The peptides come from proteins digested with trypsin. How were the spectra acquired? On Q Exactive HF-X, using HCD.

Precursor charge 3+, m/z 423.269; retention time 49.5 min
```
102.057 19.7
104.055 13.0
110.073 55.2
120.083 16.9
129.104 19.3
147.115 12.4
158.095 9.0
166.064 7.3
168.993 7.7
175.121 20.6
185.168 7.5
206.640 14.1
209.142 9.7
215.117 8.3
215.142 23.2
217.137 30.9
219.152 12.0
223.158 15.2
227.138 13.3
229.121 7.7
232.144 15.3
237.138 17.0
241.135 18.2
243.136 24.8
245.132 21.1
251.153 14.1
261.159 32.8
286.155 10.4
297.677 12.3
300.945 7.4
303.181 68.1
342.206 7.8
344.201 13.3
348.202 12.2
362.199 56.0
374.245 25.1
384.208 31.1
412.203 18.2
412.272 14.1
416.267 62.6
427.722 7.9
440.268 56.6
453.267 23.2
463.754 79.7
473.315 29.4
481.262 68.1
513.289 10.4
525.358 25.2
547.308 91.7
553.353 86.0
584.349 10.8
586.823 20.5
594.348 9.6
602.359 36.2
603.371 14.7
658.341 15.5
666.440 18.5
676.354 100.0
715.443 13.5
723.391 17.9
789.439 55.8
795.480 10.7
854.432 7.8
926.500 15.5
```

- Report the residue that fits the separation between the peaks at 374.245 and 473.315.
  They sit 99.070 apart, and that matches valine (V) (residue mass 99.068).

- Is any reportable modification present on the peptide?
  No reportable modification.

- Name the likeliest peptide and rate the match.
  SRPVLLEVLNK
Chance of being right: 99%

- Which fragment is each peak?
  102.057 is imm(E) | 129.104 is y1-H2O | 147.115 is y1 | 261.159 is y2 | 342.206 is int(LEV) | 374.245 is y3 | 412.272 is a4 | 440.268 is b4 | 473.315 is y4 | 525.358 is a5 | 553.353 is b5 | 584.349 is y5-H2O | 602.359 is y5 | 666.440 is b6 | 715.443 is y6 | 795.480 is b7
Probably co-isolated: PFVHIEMLAGR (3+, m/z 423.90): 175.121 is y1 | 232.144 is y2 | 245.132 is b2 | 303.181 is y3 | 344.201 is b3 | 416.267 is y4 | 481.262 is b4 | 547.308 is y5 | 594.348 is b5 | 676.354 is y6 | 723.391 is b6 | 789.439 is y7 | 854.432 is b7 | 926.500 is y8